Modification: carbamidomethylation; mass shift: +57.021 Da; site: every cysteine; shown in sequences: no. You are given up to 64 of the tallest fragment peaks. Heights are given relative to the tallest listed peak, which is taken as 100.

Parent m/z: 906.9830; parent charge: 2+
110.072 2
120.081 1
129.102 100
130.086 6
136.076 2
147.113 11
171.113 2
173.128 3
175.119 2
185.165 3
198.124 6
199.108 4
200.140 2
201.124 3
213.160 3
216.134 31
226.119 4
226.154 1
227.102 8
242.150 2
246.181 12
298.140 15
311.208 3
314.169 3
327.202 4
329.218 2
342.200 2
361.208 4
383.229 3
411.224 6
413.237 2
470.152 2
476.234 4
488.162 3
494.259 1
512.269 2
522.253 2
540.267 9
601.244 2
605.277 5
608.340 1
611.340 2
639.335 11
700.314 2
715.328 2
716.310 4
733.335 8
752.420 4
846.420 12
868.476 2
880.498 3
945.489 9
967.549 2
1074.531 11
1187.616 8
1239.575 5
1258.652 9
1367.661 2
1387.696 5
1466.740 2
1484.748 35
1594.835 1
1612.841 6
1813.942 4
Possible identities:
#1 LSKPEALEVIQEDDVK - secure
Modified residues: none | Molecular formula: C79H133N19O29 | Cleavages seen: 14 of 15 | From protein: SFRICE_040924 (SFRICE_040924, A0A2H1X3I7) | Order taken from the database: L1-S2
Fragment assignments: 129.102 = y1-H2O, 130.086 = y1-NH3, 147.113 = y1, 173.128 = a2, 201.124 = b2, 246.181 = y2, 298.140 = int PEA, 311.208 = b3-H2O, 314.169 = int EAL, 329.218 = b3, 342.200 = int LEV, 361.208 = y3, 411.224 = int PEAL, 413.237 = int ALEV, 476.234 = y4, 488.162 = int QEDD, 540.267 = int PEALE, 605.277 = y5, 608.340 = b6-H2O, 639.335 = int PEALEV, 715.328 = y6-H2O, 716.310 = y6-NH3, 733.335 = y6, 846.420 = y7, 868.476 = b8, 945.489 = y8, 967.549 = b9, 1074.531 = y9, 1187.616 = y10, 1258.652 = y11, 1387.696 = y12, 1466.740 = y13-H2O, 1484.748 = y13, 1594.835 = y14-H2O, 1612.841 = y14

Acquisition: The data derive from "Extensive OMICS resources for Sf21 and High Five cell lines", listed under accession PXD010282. Species in the dataset: Spodoptera frugiperda and Trichoplusia ni. The proteins had been digested by trypsin. Peaks come from MaxQuant's processed lists, in which most multiply charged fragments are given as 1+.